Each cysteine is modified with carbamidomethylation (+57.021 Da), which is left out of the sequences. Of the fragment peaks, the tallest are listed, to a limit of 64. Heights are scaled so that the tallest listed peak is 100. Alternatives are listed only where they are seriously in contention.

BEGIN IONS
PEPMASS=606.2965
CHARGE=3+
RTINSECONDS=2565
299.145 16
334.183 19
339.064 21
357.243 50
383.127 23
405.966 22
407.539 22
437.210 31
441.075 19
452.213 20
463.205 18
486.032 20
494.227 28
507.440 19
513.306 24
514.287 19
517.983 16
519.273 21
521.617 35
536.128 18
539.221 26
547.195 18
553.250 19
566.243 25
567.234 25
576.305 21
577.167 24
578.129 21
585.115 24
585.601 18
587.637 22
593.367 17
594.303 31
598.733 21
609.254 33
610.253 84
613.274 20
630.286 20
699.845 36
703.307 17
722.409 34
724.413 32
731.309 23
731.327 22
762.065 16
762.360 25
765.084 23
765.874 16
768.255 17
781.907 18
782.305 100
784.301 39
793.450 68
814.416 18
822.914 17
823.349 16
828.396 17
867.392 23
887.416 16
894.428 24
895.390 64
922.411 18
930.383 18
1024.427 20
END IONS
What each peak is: 782.31 = b6, 793.45 = y7, 895.39 = b7, 357.24 = y3, 699.85 = y12-NH3++, 722.41 = y6, 437.21 = AEVH internal, 494.23 = LDHQ internal, 539.22 = b4, 867.39 = a7, 1024.43 = b8, 334.18 = VHP internal, 593.37 = y5, 765.87 = y13++
Candidate peptides:
1) (+42.01)-MLDHQDLEAEVHPLK, 0.99
Elemental formula: C79H125N21O26S
Precursor mass error: -8.2 ppm
Bond coverage: 8 of 14
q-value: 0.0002
Residues the ladder does not order: M1-L2, D3-H4, Q5-D6, V11-H12, P13-K15

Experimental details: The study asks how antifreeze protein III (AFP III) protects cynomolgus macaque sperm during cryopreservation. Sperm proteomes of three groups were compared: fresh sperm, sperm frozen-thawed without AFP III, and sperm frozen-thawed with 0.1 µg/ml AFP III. Proteins were digested with trypsin. Mass spectrometer used: timsTOF Pro.